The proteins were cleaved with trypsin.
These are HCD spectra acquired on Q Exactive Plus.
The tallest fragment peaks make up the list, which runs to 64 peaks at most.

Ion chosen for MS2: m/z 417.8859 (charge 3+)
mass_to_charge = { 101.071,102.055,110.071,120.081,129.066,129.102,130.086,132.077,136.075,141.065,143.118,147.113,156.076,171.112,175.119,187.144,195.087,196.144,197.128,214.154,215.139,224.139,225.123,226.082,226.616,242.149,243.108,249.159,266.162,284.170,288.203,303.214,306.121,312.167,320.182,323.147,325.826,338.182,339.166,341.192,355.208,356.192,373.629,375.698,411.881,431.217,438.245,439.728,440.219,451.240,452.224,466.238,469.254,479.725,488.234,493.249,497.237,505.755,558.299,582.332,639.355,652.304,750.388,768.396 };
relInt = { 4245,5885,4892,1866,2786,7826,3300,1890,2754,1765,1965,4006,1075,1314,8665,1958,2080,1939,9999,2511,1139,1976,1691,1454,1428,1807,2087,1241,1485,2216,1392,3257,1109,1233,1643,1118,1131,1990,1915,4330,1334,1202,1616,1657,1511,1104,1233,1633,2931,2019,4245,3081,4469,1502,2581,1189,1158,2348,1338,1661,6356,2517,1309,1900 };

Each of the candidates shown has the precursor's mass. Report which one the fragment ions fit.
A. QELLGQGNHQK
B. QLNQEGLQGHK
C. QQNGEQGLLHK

Answer: B

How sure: confident, 99%
Peak assignments: a_1 (101.071), Imm-E (102.055), Imm-H (110.071), y_1-H2O (129.102), y_1-NH3 (130.086), internal-GL-CO (143.118), y_1 (147.113), internal-GL (171.112), internal-GH (195.087), a_2 (214.154), b_2-H2O (224.139), b_2-NH3 (225.123), y_4-NH3^2 (226.616), b_2 (242.149), internal-NQ (243.108), y_2-H2O (266.162), y_2 (284.170), y_6^2 (320.182), internal-QGH (323.147), b_3-H2O (338.182), b_3-NH3 (339.166), y_3 (341.192), b_3 (356.192), y_7-H2O^2 (375.698), parent-H2O^3 (411.881), y_8-H2O^2 (439.728), y_8-NH3^2 (440.219), y_4-H2O (451.240), y_4-NH3 (452.224), b_4-H2O (466.238), y_4 (469.254), y_9-NH3^2 (497.237), y_9^2 (505.755), y_5 (582.332), y_6 (639.355), b_6-H2O (652.304), y_7-H2O (750.388), y_7 (768.396)